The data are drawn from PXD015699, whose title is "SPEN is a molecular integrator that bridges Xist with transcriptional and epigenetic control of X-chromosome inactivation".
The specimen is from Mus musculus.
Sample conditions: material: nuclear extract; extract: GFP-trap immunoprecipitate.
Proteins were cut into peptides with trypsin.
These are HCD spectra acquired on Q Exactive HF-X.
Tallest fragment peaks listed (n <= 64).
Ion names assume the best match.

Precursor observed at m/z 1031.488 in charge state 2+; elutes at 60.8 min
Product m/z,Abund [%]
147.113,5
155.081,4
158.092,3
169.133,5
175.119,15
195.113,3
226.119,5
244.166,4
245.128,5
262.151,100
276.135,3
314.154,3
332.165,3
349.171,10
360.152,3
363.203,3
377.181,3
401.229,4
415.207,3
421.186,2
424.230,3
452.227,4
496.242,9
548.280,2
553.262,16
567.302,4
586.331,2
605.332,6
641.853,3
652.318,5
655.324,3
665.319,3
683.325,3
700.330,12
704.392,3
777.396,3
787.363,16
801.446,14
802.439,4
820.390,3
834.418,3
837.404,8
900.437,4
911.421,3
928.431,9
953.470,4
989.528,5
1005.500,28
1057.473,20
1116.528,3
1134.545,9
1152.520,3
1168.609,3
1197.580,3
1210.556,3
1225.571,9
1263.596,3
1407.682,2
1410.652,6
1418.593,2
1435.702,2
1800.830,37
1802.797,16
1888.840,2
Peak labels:
| m/z | ion |
|---|---|
| 175.119 | y1 +R |
| 262.151 | y2 +S |
| 377.181 | y3 +D |
| 837.404 | y7 |
| 1005.500 | y9 +PA |
| 1134.545 | y10 +E |
| 1263.596 | y11 +E |
| 1410.652 | y12 +F |
| 652.318 | b5 |
| 928.431 | b7 +FE |
| 1057.473 | b8 +E |
| 1225.571 | b10 +PA |
| 1435.702 | b12 +PL |
| 1800.830 | b15 +SYD |
| 158.092 | y1-17 |
| 245.128 | y2-17 |
| 360.152 | y3-17 |
| 820.390 | y7-17 |
| 1116.528 | y10-18 |
| 900.437 | a7 |
| 276.135 | internal-FQ |
Candidate peptides:
#1 GYFQRFEEPAPLSYDSR [0.99]
Modified residues: none; Calculated monoisotopic mass: 2060.9592 Da; Source protein: Tight junction protein 1 (Tjp1, P39447); Position in protein: 1126-1142; Neutral mass: 2060.961 Da; Order taken from the database: G1-R5, P9-A10, P11-L12, S13-Y14